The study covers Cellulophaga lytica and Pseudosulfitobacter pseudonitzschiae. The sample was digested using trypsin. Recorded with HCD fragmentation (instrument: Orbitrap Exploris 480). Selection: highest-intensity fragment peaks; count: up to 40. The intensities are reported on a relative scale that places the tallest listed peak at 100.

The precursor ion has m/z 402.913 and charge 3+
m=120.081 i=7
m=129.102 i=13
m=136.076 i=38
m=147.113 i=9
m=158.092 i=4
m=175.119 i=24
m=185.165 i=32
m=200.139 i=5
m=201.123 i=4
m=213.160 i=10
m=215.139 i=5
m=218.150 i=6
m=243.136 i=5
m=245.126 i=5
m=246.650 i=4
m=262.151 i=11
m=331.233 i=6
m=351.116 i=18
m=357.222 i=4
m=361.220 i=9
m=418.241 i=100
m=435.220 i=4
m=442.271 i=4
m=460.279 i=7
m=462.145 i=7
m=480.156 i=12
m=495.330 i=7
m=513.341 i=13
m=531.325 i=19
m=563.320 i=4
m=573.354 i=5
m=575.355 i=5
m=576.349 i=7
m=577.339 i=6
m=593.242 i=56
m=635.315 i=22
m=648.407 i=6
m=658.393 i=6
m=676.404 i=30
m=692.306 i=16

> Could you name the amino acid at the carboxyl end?
It is arginine (R).

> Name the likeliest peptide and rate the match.
KLIASYLGVSR
Est. probability: 99%

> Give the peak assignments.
{"y(1)+": 175.119, "y(2)+": 262.151, "y(3)+": 361.220, "y(4)+": 418.241, "y(5)+": 531.325, "b(5)+": 513.341, "b(6)+": 676.404, "y(1)-NH3+": 158.092, "y(2)-NH3+": 245.126, "b(5)-H2O+": 495.330, "b(6)-H2O+": 658.393, "a(6)+": 648.407, "immonium Y": 136.076}

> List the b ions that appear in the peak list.
b5 and b6.

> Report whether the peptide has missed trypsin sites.
1, C-terminal to K1.

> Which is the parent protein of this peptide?
Putative transcriptional regulator, Crp/Fnr family (Celly_0713, F0RBT0, Cellulophaga lytica), residues 172 to 182.